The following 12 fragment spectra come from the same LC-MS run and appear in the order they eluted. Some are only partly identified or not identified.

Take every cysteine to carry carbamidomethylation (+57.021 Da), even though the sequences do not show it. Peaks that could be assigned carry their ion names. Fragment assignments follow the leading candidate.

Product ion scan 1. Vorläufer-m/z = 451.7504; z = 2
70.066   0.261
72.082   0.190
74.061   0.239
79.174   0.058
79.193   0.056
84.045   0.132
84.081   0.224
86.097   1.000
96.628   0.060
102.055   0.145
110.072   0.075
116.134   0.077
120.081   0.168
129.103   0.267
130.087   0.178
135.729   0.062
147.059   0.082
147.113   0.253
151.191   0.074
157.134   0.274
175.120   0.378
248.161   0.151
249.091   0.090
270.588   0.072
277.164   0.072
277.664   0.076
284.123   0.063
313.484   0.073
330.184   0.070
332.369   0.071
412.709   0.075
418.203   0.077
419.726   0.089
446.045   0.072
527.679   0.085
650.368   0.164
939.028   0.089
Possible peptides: not identified
Observed mass: 901.486 Da

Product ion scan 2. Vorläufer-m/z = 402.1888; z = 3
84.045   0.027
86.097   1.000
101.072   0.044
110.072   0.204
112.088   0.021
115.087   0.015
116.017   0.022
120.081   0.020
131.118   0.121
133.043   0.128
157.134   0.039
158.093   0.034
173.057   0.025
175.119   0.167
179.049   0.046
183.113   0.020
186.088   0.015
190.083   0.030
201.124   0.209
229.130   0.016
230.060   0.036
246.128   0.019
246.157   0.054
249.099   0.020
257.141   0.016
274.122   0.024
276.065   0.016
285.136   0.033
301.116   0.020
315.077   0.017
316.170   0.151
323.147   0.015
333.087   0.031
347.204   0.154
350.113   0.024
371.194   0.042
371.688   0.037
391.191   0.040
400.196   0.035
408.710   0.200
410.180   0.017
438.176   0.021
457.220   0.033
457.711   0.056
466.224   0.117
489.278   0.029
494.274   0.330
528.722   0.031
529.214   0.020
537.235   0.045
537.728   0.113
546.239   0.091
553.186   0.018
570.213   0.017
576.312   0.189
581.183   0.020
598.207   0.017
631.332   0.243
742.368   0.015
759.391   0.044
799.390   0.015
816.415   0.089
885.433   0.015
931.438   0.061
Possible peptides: not identified
Observed mass: 1203.545 Da

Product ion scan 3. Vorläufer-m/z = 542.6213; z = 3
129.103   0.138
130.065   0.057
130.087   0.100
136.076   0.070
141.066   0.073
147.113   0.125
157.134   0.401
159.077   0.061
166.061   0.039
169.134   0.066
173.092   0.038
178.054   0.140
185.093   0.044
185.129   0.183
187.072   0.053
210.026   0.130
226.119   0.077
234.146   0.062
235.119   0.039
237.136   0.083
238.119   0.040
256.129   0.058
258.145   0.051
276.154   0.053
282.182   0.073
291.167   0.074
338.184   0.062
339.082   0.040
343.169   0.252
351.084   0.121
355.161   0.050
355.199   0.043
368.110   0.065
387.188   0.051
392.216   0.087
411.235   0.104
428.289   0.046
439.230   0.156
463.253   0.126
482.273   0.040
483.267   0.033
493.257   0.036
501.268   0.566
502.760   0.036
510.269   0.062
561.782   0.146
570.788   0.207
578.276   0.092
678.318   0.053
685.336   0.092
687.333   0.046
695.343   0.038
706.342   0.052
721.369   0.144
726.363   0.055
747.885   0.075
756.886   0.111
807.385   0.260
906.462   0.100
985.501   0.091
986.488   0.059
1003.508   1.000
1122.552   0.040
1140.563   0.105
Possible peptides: unknown
Observed mass: 1624.842 Da

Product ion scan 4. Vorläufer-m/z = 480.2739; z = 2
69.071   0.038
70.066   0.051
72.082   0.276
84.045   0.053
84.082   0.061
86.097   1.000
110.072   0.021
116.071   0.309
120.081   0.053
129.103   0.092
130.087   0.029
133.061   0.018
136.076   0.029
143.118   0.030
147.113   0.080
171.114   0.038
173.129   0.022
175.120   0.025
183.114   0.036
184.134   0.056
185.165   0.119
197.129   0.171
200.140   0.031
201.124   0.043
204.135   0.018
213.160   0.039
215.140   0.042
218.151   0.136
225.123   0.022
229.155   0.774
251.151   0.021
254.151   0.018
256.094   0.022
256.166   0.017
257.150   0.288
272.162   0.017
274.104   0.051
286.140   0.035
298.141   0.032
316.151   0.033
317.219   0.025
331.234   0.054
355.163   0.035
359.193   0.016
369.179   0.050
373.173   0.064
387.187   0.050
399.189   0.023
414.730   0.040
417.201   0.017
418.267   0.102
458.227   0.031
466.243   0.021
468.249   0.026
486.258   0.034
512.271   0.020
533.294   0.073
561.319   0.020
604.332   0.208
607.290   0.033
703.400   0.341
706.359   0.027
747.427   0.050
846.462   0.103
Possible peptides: unknown
Observed mass: 958.533 Da

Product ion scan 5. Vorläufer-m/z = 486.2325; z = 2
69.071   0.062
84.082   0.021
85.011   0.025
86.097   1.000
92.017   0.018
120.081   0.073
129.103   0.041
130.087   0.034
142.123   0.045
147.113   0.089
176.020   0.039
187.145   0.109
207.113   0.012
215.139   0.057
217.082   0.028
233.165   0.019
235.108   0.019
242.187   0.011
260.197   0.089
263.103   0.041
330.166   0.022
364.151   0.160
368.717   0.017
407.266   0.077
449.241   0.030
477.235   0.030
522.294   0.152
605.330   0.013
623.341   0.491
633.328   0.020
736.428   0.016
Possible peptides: no reliable match
Observed mass: 970.450 Da

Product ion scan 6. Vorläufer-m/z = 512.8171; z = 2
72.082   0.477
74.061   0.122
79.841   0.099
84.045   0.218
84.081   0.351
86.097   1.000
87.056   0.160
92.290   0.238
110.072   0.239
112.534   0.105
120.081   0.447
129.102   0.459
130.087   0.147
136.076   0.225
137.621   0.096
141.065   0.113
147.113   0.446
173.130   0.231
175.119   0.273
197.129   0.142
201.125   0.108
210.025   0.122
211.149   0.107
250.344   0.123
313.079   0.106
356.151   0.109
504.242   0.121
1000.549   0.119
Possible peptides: none found
Observed mass: 1023.620 Da

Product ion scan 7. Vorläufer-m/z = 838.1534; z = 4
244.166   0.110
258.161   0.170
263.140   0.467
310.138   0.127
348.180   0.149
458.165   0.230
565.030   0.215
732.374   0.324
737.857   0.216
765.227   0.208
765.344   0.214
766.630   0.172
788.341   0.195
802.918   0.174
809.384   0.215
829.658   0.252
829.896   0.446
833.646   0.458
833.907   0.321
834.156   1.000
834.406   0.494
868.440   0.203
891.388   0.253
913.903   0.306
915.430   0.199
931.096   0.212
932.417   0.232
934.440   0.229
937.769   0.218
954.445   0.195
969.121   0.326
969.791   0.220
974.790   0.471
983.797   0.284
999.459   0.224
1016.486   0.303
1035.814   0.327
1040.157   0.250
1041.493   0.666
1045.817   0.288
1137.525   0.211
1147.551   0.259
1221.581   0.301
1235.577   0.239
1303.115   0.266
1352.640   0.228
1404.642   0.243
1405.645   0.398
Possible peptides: unknown
Observed mass: 3348.584 Da

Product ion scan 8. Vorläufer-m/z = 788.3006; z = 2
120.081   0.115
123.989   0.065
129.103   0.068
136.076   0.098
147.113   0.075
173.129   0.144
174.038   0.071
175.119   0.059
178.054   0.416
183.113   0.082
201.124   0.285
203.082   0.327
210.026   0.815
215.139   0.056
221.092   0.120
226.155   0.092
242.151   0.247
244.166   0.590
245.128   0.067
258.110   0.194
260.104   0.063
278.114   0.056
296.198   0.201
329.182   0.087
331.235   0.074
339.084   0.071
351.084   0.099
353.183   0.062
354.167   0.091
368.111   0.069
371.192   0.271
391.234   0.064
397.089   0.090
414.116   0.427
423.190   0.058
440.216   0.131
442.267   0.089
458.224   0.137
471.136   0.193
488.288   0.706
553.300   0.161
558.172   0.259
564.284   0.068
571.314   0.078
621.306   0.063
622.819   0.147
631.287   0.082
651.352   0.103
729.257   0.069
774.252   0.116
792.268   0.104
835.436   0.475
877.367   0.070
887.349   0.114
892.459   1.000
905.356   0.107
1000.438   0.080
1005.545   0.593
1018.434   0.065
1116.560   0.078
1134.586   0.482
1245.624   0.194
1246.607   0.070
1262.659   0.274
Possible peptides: no peptide assigned
Observed mass: 1574.587 Da
Several fragments fit a peptide of similar m/z: LSIQELGPSYPFPK (2+), giving 147.113 -> y1, 201.124 -> b2, 244.166 -> y2, 391.234 -> y3, 442.267 -> b4, 488.288 -> y4, 651.352 -> y5, 835.436 -> y7, 892.459 -> y8, 1005.545 -> y9, 1134.586 -> y10

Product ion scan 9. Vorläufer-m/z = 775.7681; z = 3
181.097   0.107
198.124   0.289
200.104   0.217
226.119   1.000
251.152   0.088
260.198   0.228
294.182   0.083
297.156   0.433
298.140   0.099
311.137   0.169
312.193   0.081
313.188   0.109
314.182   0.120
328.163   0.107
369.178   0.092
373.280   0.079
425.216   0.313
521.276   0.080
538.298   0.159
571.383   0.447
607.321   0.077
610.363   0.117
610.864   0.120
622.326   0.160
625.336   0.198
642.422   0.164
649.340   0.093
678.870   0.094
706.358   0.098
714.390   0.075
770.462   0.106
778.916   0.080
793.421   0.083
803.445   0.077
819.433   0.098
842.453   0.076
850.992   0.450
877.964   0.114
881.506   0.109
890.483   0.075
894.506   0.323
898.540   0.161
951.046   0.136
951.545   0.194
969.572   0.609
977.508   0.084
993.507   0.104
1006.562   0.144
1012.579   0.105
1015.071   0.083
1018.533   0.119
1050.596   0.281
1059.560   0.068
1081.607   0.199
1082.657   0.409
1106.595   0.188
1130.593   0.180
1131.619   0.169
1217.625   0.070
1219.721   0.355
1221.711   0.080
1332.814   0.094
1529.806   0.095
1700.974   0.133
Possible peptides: no peptide assigned
Observed mass: 2324.282 Da

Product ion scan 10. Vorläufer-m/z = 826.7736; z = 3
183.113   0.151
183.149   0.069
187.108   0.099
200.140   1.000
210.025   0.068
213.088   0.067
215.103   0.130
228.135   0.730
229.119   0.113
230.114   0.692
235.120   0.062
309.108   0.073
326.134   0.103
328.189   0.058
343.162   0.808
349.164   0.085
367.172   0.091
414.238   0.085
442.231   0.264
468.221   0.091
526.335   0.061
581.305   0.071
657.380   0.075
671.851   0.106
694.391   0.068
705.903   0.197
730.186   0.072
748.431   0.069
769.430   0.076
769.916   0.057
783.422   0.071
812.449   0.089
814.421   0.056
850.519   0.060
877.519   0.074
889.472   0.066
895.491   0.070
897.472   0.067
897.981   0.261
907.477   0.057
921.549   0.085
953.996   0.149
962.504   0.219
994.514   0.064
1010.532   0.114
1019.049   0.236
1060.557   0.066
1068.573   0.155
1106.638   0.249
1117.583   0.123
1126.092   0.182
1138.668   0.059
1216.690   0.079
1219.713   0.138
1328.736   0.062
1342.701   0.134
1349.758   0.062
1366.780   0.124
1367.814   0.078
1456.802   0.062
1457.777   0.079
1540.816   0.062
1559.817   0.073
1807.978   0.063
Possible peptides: no reliable match
Observed mass: 2477.299 Da

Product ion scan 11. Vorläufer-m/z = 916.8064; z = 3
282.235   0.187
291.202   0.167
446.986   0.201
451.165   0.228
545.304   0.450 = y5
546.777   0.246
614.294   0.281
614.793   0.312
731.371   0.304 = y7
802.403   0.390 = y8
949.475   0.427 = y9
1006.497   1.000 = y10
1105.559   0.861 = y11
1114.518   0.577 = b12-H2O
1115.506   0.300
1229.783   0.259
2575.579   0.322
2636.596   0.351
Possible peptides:
1. IGGTTASQEDATLVLSVVGFAADGEALR 60%
Observed mass: 2747.397 Da

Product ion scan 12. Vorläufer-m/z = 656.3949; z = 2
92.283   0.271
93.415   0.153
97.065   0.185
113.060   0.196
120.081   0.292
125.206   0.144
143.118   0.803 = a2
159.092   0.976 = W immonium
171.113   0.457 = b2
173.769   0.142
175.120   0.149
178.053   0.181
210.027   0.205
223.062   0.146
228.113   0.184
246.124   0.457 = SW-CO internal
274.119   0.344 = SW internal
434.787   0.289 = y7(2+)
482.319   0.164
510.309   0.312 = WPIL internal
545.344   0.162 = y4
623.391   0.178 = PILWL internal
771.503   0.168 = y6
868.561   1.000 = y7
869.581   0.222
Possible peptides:
1. AVSWPILWLVK 75%
Observed mass: 1310.775 Da

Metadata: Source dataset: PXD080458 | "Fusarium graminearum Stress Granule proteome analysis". This one is from Fusarium graminearum. Sample conditions: extract: stress granule-enriched fraction. The sample was digested using trypsin. Run on Q Exactive.